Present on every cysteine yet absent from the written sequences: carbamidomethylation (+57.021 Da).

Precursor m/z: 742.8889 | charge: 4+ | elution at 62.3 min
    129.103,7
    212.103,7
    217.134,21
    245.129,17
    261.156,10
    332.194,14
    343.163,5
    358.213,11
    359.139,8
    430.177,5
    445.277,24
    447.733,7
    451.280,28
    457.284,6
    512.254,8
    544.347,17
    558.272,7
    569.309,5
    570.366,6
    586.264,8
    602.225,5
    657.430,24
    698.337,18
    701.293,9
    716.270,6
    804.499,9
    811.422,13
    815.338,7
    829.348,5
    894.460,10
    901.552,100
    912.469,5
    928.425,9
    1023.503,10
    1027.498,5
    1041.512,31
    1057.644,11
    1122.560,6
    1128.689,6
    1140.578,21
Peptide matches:
1) LPESAAELTEVLNDPNM(+15.99)AGVPFLVLANK	99%
Mass error: +0.1 ppm
From protein: ADP-ribosylation factor-like protein 11 (ARL11, Q969Q4)
Location: 96-123
Taxon: Homo sapiens
Peak identities: y1-H2O = 129.103, internal PN = 212.103, internal PF-CO = 217.134, internal PF = 245.129, y2 = 261.156, y3 = 332.194, internal LND = 343.163, internal PFL = 358.213, internal PNM(+15.99) = 359.139, internal PNM(+15.99)A = 430.177, y4 = 445.277, y8 2+ = 451.280, internal VPFL = 457.284, y5 = 544.347, internal PFLVL = 570.366, internal PNM(+15.99)AGV = 586.264, y6 = 657.430, b7 = 698.337, y7 = 804.499, b8 = 811.422, b9-H2O = 894.460, y8 = 901.552, b9 = 912.469, b10-H2O = 1023.503, b10 = 1041.512, y10 = 1057.644, b11-H2O = 1122.560, y11 = 1128.689, b11 = 1140.578

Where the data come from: The specimen is from Homo sapiens. For digestion, trypsin was used. How were the ions fragmented? By HCD.